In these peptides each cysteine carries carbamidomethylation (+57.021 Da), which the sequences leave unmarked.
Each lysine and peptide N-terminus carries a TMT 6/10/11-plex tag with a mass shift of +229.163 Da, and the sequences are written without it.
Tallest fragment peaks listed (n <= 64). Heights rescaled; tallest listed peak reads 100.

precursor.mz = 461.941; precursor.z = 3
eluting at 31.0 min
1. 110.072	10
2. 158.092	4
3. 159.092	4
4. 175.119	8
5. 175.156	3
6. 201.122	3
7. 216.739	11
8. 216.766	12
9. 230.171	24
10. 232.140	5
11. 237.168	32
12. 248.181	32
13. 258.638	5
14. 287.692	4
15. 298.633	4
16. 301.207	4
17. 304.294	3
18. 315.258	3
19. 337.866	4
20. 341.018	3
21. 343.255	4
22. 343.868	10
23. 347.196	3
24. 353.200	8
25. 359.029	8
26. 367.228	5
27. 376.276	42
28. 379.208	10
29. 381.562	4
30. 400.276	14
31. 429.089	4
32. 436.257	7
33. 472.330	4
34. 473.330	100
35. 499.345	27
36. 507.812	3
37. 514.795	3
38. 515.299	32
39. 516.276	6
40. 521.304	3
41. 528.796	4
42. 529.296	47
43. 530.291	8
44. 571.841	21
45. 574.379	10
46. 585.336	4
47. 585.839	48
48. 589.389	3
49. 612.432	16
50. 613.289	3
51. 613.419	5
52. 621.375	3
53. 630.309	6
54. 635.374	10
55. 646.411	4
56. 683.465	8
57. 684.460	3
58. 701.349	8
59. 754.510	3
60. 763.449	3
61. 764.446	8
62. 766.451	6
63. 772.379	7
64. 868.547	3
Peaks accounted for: 110.07: immonium H; 158.09: y1-17; 175.12: y1; 230.17: intact tag; 232.14: y2; 258.64: y4^2; 301.21: b1; 379.21: y3; 400.28: b2; 499.35: b3; 612.43: b4; 613.29: y5-17; 630.31: y5; 683.47: b5; 701.35: y6; 754.51: b6; 772.38: y7; 868.55: b7
Assignment: AVVLAANHFGR (99%)
PTMs: only the fixed ones; Formula: C60[13C]4H103N18[15N]O15; Bond coverage: 10 of 10; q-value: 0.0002; Protein match: proton-translocating NAD(P)(+) transhydrogenase (Nnt, A0A8I6A0P0); Location: 258-268; Protein's organism: Rattus norvegicus; Neutral mass: 1382.801 Da

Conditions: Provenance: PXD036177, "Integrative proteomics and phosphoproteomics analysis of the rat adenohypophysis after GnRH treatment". Biological source: Rattus norvegicus. Conditions of this sample: material: adenohypophysis; multiplexed conditions: negative control and GnRH (gonadorelin) treated. The protease here was trypsin. Instrument = Q Exactive HF; fragmentation = HCD.